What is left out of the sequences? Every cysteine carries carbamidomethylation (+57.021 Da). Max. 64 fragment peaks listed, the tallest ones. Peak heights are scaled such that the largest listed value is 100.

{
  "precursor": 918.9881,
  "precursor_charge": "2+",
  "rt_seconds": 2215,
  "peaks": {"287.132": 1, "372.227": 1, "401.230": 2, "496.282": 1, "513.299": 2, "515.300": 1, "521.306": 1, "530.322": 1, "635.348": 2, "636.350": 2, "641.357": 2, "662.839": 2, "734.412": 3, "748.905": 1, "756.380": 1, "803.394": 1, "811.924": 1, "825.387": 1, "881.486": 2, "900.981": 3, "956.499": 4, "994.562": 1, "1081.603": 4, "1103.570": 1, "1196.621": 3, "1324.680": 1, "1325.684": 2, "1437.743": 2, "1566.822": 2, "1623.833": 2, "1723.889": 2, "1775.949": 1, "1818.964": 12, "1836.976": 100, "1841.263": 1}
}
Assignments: 521.306 -> y5+, 635.348 -> y6+ +N, 734.412 -> y7+ +V, 881.486 -> y8+ +F, 994.562 -> y9+ +L, 1081.603 -> y10+ +S, 1196.621 -> y11+ +D, 1324.680 -> y12+ +Q, 662.839 -> y12++, 1437.743 -> y13+ +L, 811.924 -> y16++ +GGA, 1723.889 -> y17+ +T, 513.299 -> b6+, 641.357 -> b7+ +Q, 756.380 -> b8+ +D, 956.499 -> b10+ +SL, 1103.570 -> b11+ +F, 1836.976 -> p+
Peptide call: ITGGALQDSLFVNGVAFK
Est. probability: 99%
Mass error: -9.0 ppm
Bonds covered: 11 of 17
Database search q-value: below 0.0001
From protein: T-complex protein 1 subunit eta (PDIGIT_LOCUS12057, A0A9W4UQ31)
Protein's organism: Periconia digitata
Measured neutral mass: 1835.962 Da
Residues the ladder does not order: G3-A5, G14-K18

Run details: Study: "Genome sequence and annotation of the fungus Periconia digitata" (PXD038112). The sample comes from Periconia digitata. Conditions of this sample: strain: Y3 (CNCM I-4278); material: mycelium. The digesting enzyme was trypsin. Data acquired on timsTOF Pro.